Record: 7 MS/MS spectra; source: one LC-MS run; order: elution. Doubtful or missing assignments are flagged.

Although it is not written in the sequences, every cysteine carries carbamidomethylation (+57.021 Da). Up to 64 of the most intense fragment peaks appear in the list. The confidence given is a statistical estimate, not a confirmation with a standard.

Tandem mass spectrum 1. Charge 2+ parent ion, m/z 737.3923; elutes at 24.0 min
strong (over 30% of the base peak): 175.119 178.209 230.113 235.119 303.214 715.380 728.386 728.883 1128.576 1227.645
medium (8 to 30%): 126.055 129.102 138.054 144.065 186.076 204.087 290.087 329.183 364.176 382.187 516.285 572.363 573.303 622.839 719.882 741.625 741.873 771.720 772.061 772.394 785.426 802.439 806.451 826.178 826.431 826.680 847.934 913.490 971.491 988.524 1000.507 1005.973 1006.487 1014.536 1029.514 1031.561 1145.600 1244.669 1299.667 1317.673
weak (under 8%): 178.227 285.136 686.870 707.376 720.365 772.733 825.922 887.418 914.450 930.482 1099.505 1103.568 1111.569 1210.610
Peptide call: TQVNTQTEQLRR
Assignment confidence: 99%
Mods: none
Formula: C59H104N22O22
Precursor error: +0.3 ppm
Explained intensity: 41%
Peak assignments: b2 230.113, p-NH3(2+) 728.883, y1 175.119, y9-NH3 1128.576, y10-NH3 1227.645, p-H2O(2+) 728.386, b11 1299.667, y8-NH3 1014.536, y6-NH3 785.426, y4 572.363, b3 329.183, y7-NH3 913.490, y10(2+) 622.839, y10 1244.669, y9 1145.600, y8(2+) 516.285, y9(2+) 573.303, y8 1031.561, y11(2+) 686.870

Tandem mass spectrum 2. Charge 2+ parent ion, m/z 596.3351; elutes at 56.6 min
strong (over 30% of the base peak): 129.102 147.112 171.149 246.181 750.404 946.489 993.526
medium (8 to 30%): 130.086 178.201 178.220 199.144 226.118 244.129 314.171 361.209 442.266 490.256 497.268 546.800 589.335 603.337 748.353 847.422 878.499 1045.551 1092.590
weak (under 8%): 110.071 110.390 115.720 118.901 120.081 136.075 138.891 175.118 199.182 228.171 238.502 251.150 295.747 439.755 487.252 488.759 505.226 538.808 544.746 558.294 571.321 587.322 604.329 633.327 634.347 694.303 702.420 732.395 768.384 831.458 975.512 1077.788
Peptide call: VVDKFLEDVK
Assignment confidence: 99%
Mods: none
Formula: C55H90N12O17
Precursor error: +0.8 ppm
Explained intensity: 82%
Peak assignments: y8 993.526, y2 246.181, a2 171.149, y6 750.404, y1-H2O 129.102, y1 147.112, b8 946.489, int DK 244.129, y9(2+) 546.800, y5 603.337, b2 199.144, y8(2+) 497.268, y7 878.499, y1-NH3 130.086, b5 589.335, b3 314.171, y3 361.209, y4 490.256, y9 1092.590, b4 442.266, b9 1045.551, y6-H2O 732.395, y2-H2O 228.171, b7 831.458, b6 702.420, y8-H2O 975.512, int FLED 505.226, y7(2+) 439.755, b5-H2O 571.321, y8-NH3(2+) 488.759, Imm-F 120.081

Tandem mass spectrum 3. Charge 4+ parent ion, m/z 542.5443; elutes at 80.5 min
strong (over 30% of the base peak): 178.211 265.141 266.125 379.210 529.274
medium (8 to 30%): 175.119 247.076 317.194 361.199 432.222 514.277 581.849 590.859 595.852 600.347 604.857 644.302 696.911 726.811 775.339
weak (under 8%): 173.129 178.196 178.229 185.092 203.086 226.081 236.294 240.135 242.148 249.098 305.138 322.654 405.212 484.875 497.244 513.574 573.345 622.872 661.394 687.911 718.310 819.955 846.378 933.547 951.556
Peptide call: ENQKKPLIGTVLAMDPDAAR
Assignment confidence: 90%
Mods: none
Formula: C93H159N27O30S
Precursor error: +0.6 ppm
Explained intensity: 52%
Peak assignments: y5 529.274, y5(2+) 265.141, y3 317.194, y4 432.222, y6 644.302, y7 775.339, b11(2+) 604.857, b11-H2O(2+) 595.852, y1 175.119, b13(2+) 696.911, int MD 247.076, b13-H2O(2+) 687.911, b8 951.556, b12(2+) 661.394, y6(2+) 322.654, b2-H2O 226.081, y8 846.378, b8-H2O 933.547, b15(2+) 819.955, int AM 203.086

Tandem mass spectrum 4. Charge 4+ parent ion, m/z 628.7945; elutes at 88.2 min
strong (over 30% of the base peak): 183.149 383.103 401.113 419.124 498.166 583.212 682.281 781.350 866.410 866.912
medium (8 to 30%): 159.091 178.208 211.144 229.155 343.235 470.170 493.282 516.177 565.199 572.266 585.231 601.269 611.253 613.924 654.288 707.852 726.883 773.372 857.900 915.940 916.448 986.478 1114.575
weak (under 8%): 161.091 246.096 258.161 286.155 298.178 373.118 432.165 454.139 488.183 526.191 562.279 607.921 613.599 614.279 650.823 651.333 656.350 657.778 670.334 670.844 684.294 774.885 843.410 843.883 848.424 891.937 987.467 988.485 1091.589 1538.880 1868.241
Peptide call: HGTDDGVVWMNWKGSWYSMKK
Assignment confidence: 99%
Mods: none
Formula: C114H162N30O31S2
Precursor error: +1.0 ppm
Explained intensity: 43%
Peak assignments: b7 682.281, y13(2+) iso1 866.912, b6 583.212, y13(2+) 866.410, b8 781.350, Imm-W 159.091, y12(2+) 773.372, y14(2+) iso1 916.448, y8 986.478, y11(2+) 707.852, y14(2+) 915.940, a7 654.288, y13-NH3(2+) 857.900, y4 493.282, y9 1114.575, b6-H2O 565.199, y5 656.350, b5 526.191

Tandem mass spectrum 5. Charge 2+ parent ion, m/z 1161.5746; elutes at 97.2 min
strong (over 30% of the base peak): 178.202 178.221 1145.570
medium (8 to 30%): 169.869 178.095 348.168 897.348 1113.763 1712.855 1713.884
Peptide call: (-17.03)-QHVVYGPWNLPQSGYSHLTR
Assignment confidence: 60%
Peak assignments: y10 1145.570, y15 1712.855, b3 348.168

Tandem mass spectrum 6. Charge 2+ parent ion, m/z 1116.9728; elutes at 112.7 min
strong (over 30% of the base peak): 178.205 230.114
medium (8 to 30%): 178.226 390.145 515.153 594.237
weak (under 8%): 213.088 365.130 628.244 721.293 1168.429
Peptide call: QCQDLGTFTENM(+15.99)VVFGCPN
Assignment confidence: 60%
Peak assignments: y2 230.114, y3 390.145, y5 594.237, b4-NH3 515.153, y2-NH3 213.088, b5-NH3 628.244, int FGC 365.130

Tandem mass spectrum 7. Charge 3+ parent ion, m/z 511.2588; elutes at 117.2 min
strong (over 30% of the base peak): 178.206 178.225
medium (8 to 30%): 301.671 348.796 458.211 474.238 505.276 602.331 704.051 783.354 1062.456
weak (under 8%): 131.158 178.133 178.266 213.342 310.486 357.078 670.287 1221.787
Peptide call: M(+15.99)NPVPDLFPPNFK
Assignment confidence: 90%
Mods: oxidation on M1
Formula: C72H106N16O19S
Precursor error: +0.3 ppm
Explained intensity: 22%
Peak assignments: y5 602.331, b4 458.211, y5(2+) 301.671, y4 505.276, b6 670.287

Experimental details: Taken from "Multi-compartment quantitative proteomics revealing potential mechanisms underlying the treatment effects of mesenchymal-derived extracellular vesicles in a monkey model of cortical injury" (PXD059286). Sample species: Macaca mulatta. Conditions of this sample: material: depleted plasma; health: cortical injury of primary motor cortex; time: 14 days after injury (before second infusion). Proteins were proteolysed with trypsin. Which instrument and fragmentation? Orbitrap Fusion Lumos and HCD.